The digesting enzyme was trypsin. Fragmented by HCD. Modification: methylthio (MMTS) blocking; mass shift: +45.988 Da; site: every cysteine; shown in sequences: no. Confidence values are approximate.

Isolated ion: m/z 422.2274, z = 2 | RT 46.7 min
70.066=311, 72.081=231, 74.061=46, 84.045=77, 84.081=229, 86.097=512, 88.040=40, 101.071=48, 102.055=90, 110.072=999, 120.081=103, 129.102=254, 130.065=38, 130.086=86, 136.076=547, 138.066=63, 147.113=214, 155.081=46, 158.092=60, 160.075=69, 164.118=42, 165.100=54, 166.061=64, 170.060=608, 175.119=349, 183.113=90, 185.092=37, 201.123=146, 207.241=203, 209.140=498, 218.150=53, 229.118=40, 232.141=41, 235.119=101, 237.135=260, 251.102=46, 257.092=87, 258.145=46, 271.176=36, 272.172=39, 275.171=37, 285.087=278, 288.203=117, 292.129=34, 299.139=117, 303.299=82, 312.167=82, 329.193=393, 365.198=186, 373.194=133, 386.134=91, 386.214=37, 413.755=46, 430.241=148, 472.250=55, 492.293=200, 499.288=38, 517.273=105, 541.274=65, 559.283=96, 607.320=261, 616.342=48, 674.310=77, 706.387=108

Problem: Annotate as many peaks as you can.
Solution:
- 175.119: y1
- 288.203: y2
- 492.293: y4
- 607.320: y5
- 706.387: y6
- 237.135: b2
- 158.092: y1-NH3
- 271.176: y2-NH3
- 209.140: a2
- 72.081: imm V
- 86.097: imm L/I
- 88.040: imm D
- 110.072: imm H
- 120.081: imm F

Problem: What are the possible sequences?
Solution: HVDGFLR (prob. 99%)

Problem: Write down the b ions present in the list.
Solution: b2.